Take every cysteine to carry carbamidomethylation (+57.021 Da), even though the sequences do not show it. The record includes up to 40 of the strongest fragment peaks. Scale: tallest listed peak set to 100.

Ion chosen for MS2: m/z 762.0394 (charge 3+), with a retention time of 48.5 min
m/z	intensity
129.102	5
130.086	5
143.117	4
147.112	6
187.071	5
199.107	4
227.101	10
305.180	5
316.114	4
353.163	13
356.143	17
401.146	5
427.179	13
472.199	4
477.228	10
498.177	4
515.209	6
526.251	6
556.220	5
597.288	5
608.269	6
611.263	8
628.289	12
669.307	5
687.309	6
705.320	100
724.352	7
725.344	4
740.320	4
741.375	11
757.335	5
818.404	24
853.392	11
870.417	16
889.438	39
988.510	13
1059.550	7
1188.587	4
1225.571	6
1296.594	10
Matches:
* IDNEGVIEPEEAVALPMGDSAK (0.99)
Formula: C97H158N24O37S | Intensity explained: 89% | Backbone bonds with an ion: 14 of 21 | From protein: STI1 domain-containing protein (hip-1, G5EE04) | Residues the ladder does not order: I1-E4, G5-V6, P9-E10, G18-D19, S20-A21
Annotation: y1-18 at 129.102, y1-17 at 130.086, y1 at 147.112, internal EG at 187.071, internal EP-28 at 199.107, internal EP at 227.101, y3 at 305.180, y7^2 at 353.163, internal EPE at 356.143, internal PMGD at 401.146, internal PEEA at 427.179, b4 at 472.199, y5 at 477.228, internal PEEAV at 526.251, internal PEEAVA at 597.288, y6 at 608.269, b6-17 at 611.263, b6 at 628.289, y7-18 at 687.309, y7 at 705.320, b7-17 at 724.352, b7 at 741.375, y8 at 818.404, b8-17 at 853.392, b8 at 870.417, y9 at 889.438, y10 at 988.510, y11 at 1059.550, y12 at 1188.587, b12 at 1296.594

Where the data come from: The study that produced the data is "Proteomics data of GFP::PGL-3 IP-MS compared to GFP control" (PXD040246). Species: Caenorhabditis elegans. Sample conditions: material: embryos; treatment: heat stress (26 °C); extract: GFP-Trap immunoprecipitation. The digestion used trypsin. For these measurements the instrument was Orbitrap Exploris 480 and fragmentation was done by HCD.